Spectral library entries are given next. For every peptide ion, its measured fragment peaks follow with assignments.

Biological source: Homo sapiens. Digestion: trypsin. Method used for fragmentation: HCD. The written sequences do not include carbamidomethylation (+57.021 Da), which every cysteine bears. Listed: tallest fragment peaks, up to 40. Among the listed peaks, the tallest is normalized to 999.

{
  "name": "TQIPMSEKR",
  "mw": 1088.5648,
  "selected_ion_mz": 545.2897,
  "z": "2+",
  "mz": [119.082,129.102,136.076,175.119,178.050,186.087,195.076,201.105,202.119,212.103,213.087,230.113,303.214,343.197,374.194,430.736,445.174,519.288,573.272,650.329,687.347,729.371,730.357,747.381,800.461,860.465],
  "intensity": [127,17,11,70,12,17,105,13,30,31,17,848,79,74,96,29,15,34,14,43,11,19,39,999,15,190],
  "assignment": ["","","","y1","","","","","a2","b2-H2O","b2-NH3","b2","y2","b3","y6^2","y7^2","int PMSE","y4","int PMSEK","y5","","y6-H2O","y6-NH3","y6","","y7"]
}
Certainty: 99%

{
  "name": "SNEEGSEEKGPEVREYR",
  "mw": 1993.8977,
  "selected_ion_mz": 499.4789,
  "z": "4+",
  "mz": [115.050,129.102,157.061,175.119,185.055,195.087,202.081,314.098,325.150,338.179,350.976,361.698,474.748,493.575,503.257,506.918,507.251,512.583,549.593,555.601,567.307,575.312,586.605,586.939,592.609,598.610,618.940,619.607,624.951,625.277,630.950,631.287,631.826,674.383,696.345,704.357,739.860,740.360,768.364,803.427],
  "intensity": [93,278,251,91,200,223,361,217,185,357,87,943,196,364,733,87,99,999,507,288,346,301,168,232,704,307,75,88,191,168,100,315,481,105,211,77,93,160,476,206],
  "assignment": ["","","","y1","b2-NH3","","b2","b3-NH3","","y2","","y5^2","y7^2","y12^3","y8^2","","","y13^3","","y14^3","y9^2","","","","","y15^3","","","","","","","y10^2","","y11^2","","y12^2","y12^2 13C","y13^2",""]
}
Certainty: 99%

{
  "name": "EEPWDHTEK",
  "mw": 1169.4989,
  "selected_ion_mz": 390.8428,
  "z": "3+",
  "mz": [102.055,110.072,120.081,125.071,129.066,129.102,130.050,130.065,130.087,136.076,147.113,149.024,159.092,167.034,167.082,195.076,199.181,213.087,231.098,241.082,253.094,256.145,258.145,284.140,298.810,304.812,310.175,377.205,399.166,399.675,408.188,447.711,456.714,496.248,514.264,536.234,554.245,629.290,667.331,815.369],
  "intensity": [245,151,77,157,157,325,75,70,215,171,290,999,187,155,255,390,145,316,223,246,104,179,83,66,57,172,185,108,62,119,60,75,295,61,126,71,117,229,209,245],
  "assignment": ["a1","imm H","","","","y1-H2O","","","y1-NH3","","y1","","imm W","","","","","","a2","b2-H2O","","","y2-H2O","","","y7^3","","y3","int PWD","y6-NH3^2","y6^2","y7-H2O^2","y7^2","y4-H2O","y4","","","y5","","y6"]
}
Certainty: 99%